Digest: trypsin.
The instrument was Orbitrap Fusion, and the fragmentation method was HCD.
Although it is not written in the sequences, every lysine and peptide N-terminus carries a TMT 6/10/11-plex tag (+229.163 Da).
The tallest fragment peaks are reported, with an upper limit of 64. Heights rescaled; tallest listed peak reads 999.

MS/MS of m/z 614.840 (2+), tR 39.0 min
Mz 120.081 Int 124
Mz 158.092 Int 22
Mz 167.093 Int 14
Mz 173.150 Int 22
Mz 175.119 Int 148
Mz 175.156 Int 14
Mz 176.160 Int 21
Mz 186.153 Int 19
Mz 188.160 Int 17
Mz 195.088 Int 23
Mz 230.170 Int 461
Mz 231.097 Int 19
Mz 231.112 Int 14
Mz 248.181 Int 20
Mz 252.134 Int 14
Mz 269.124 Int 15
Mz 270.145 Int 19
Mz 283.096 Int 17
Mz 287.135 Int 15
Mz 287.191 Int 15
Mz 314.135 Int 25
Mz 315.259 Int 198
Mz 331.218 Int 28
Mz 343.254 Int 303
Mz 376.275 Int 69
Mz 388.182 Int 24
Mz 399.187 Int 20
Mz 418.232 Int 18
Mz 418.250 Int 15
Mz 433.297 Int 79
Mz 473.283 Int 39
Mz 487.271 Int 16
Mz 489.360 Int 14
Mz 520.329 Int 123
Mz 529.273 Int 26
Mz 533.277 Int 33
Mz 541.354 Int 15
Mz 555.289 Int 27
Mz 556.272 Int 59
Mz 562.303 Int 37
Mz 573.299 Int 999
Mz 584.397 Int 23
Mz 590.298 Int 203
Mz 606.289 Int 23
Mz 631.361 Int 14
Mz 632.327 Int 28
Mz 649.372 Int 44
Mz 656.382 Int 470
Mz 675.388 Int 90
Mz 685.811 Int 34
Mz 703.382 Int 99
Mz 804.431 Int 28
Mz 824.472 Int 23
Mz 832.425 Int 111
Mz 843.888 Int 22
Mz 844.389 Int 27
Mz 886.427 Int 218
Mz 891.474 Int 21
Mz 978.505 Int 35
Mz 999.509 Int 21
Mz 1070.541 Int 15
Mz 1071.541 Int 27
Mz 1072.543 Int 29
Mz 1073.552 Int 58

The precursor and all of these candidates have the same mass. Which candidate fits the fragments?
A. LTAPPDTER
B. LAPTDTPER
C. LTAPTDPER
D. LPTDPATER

(D)

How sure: confident, 99%
Ions assigned: 158.09 is y1-NH3, 175.12 is y1, 230.17 is tag ion, 231.10 is int. TE, 252.13 is int. PAT-H2O, 270.15 is int. PAT, 287.14 is y2-NH3, 314.14 is int. PTD, 315.26 is a1, 343.25 is b1, 388.18 is y3-NH3, 399.19 is int. PATE, 541.35 is b3, 555.29 is y5-H2O, 556.27 is y5-NH3, 573.30 is y5, 656.38 is b4, 824.47 is b6, 886.43 is y8